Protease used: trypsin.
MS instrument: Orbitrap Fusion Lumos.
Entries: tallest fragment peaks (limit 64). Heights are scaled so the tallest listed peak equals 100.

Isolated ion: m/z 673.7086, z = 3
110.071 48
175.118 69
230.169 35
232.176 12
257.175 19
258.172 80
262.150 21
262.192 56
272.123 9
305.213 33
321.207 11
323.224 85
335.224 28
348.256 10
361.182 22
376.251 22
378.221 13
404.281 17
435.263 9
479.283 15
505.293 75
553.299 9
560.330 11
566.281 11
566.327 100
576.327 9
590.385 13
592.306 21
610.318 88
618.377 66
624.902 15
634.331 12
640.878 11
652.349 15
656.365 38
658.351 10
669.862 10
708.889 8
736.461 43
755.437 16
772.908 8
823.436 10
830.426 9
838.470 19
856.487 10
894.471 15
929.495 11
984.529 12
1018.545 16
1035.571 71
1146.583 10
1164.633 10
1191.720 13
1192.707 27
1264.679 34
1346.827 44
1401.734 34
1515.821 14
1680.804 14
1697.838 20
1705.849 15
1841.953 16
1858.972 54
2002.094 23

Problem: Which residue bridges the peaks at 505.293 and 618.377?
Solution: Taking the difference yields 113.084, in agreement with leucine or isoleucine (L/I), residue mass 113.084.

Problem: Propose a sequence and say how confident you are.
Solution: (+304.21)-AEIHTQPSDK(+304.21)ER
Estimated probability: 99%

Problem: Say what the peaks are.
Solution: 505.293: b2; 1035.571: y6; 175.118: y1; 618.377: b3; 110.071: H immonium; 736.461: y3; 1401.734: y9; 1264.679: y8; 305.213: intact tag; 376.251: b1; 838.470: b5-H2O; 1018.545: y6-NH3; 755.437: b4; 378.221: b4^2+; 590.385: a3; 348.256: a1; 856.487: b5

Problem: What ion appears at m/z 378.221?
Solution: The peak at m/z 378.221 is b4^2+: the first 4 residues (AEIH), charge 2+.

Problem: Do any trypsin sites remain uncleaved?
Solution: n = 1; after K10.

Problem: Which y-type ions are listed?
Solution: y1, y3, y6, y8 and y9.